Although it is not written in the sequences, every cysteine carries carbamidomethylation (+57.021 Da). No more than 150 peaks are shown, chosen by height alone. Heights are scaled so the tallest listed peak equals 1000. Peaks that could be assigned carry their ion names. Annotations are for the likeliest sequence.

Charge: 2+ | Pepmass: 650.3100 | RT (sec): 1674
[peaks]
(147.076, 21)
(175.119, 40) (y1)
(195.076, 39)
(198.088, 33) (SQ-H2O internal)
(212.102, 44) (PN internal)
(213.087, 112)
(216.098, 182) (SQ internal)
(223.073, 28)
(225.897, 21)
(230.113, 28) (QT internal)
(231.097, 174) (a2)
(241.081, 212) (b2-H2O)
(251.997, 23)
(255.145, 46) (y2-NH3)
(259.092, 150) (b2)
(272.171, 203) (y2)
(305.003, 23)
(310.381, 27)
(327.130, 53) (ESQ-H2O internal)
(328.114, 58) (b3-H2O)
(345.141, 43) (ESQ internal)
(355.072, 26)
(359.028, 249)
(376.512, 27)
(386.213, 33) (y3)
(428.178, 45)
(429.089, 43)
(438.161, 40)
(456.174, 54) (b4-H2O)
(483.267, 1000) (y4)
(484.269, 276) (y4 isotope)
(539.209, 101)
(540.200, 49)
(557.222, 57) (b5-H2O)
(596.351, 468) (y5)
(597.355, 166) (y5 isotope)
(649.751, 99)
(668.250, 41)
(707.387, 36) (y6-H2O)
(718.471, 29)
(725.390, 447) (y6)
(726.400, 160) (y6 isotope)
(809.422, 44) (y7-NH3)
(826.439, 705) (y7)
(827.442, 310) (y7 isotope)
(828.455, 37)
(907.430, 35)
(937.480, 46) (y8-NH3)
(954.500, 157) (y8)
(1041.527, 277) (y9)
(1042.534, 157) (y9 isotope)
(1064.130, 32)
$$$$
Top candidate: Q[Deamidated]ESQTELPNPR
ID confidence: near certain
Modifications: deamidation on Q1 | Elemental formula: C53H86N16O22 | Monoisotopic mass: 1298.6103 Da | Error: -3.7 ppm | Bonds covered: 9 of 10 | Neutral mass: 1298.605 Da

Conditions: Material from Homo sapiens was analysed. The data were collected using HCD fragmentation.